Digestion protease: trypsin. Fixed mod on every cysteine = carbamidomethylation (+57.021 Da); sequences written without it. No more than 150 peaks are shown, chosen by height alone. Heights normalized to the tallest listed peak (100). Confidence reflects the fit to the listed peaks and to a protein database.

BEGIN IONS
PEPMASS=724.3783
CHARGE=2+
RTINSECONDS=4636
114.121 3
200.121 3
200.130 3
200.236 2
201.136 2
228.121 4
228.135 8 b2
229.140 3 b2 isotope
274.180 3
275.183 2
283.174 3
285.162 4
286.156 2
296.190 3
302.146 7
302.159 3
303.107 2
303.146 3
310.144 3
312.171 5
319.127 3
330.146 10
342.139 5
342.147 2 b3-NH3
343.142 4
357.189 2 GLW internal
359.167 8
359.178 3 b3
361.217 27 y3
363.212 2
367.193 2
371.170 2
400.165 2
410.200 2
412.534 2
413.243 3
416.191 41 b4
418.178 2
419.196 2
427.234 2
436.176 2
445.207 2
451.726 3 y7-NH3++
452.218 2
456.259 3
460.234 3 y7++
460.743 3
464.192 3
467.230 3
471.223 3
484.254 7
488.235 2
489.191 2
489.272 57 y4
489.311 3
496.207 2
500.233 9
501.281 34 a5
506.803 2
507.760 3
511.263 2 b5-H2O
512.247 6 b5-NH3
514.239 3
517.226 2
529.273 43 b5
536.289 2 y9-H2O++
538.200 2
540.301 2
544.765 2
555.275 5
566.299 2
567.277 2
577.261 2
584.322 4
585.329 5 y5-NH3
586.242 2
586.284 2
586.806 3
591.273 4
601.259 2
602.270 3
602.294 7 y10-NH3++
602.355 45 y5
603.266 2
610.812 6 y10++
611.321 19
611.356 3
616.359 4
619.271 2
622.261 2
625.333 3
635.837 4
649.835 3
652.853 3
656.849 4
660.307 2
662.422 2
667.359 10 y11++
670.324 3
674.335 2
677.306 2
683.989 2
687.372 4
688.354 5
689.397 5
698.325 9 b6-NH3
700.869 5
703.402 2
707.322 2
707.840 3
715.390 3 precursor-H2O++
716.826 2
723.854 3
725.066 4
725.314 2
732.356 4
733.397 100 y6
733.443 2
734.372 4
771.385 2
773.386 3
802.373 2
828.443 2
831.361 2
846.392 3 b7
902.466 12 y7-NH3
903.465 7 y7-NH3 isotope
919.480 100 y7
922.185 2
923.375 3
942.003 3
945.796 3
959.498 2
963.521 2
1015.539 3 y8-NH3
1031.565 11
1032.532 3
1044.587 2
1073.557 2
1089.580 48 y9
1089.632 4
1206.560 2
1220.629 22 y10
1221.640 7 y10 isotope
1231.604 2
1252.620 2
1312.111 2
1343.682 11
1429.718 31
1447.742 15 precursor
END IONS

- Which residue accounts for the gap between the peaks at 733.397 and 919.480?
  Measured gap 186.083 versus residue mass 186.079: a match to tryptophan (W).

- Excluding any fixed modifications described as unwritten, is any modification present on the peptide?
  Nope.

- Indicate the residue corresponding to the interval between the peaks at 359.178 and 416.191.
  The observed gap, 57.013, agrees with the residue mass of glycine (G), 57.021.

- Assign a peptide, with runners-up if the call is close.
  NIMGLWMIQSVR, probability 99%

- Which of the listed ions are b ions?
  b2, b3, b4, b5 and b7.

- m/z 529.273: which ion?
  At m/z 529.273 the ion is b5, which denotes the first 5 residues (NIMGL), charge 1+.

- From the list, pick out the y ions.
  y3, y4, y5, y6, y7, y9, y10 and y11.